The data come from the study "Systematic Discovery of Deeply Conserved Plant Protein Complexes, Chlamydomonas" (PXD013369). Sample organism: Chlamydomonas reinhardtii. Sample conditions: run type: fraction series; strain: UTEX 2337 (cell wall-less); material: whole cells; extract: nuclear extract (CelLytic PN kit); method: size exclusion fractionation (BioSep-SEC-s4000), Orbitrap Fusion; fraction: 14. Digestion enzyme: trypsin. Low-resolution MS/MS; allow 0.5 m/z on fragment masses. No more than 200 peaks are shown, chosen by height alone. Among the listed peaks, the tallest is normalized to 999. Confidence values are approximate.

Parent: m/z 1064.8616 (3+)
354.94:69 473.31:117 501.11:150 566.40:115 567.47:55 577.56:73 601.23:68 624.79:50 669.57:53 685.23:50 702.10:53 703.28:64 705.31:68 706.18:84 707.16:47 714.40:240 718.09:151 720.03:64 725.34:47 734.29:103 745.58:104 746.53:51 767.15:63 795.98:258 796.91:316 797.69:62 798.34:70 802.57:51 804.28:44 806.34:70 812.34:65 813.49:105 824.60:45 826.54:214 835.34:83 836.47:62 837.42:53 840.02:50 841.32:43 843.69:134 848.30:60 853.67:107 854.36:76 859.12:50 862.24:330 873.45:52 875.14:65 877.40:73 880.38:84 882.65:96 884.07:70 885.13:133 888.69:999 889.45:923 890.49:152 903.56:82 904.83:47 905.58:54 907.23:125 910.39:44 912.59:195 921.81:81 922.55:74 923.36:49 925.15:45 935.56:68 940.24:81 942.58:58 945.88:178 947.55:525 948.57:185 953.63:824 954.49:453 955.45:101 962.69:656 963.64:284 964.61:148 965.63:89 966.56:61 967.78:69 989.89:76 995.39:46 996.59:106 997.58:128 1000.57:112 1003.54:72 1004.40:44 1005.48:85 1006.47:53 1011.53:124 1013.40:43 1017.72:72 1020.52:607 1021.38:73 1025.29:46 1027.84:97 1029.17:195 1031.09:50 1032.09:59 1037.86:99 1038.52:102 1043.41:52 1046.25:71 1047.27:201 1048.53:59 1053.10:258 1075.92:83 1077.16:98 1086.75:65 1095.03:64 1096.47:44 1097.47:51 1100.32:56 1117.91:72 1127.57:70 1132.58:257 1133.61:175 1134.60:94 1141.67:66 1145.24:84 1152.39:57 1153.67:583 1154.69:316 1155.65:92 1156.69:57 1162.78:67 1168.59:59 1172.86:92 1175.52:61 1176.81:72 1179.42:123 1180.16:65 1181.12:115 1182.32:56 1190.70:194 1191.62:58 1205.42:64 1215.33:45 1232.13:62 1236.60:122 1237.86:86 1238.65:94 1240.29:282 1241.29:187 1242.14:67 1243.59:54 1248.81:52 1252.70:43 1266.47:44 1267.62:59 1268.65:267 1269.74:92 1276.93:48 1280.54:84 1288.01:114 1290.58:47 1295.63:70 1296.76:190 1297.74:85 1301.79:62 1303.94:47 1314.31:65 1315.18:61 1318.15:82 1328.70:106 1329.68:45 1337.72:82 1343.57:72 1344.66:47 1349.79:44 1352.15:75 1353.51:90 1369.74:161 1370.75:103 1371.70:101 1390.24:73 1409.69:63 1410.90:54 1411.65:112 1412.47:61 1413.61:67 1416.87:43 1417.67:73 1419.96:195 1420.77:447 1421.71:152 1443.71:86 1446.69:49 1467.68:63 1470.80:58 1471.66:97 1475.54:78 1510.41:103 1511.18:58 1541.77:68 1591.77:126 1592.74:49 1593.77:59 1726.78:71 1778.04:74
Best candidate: AAGRPIPGDVAM(+15.99)NAEGQATTDPNEVLQGGAIR (99%)
Mods: oxidation on M12 | Chemical formula: C132H218N42O48S | Precursor error: +0.0 ppm | Matched intensity: 24% | Bonds covered: 16 of 31 | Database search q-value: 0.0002 | Protein: cysteine-S-conjugate beta-lyase (CHLRE_16g669550v5, A0A2K3CUB3) | Protein positions: 95-126 | Measured neutral mass: 3191.563 Da
Explained peaks:
- 473.31: y5
- 714.40: y7
- 813.49: y8
- 942.58: y9
- 1153.67: y11
- 1268.65: y12
- 1369.74: y13
- 1470.80: y14
- 1541.77: y15
- 1726.78: y17
- 1179.42: y23^2
- 566.40: b6
- 1005.48: b11
- 1266.47: b13
- 1337.72: b14
- 862.24: b18^2
- 912.59: b19^2
- 962.69: b20^2
- 1020.52: b21^2
- 1190.70: b24^2
- 1240.29: b25^2
- 1296.76: b26^2
- 1038.52: y10-18
- 903.56: b19-18^2
- 1238.65: a13
- 826.54: b17^2 or y16-18^2
- 835.34: b9 or y16^2
- 567.47: b6 iso1
- 1006.47: b11 iso1
- 1154.69: y11 iso1
- 1269.74: y12 iso1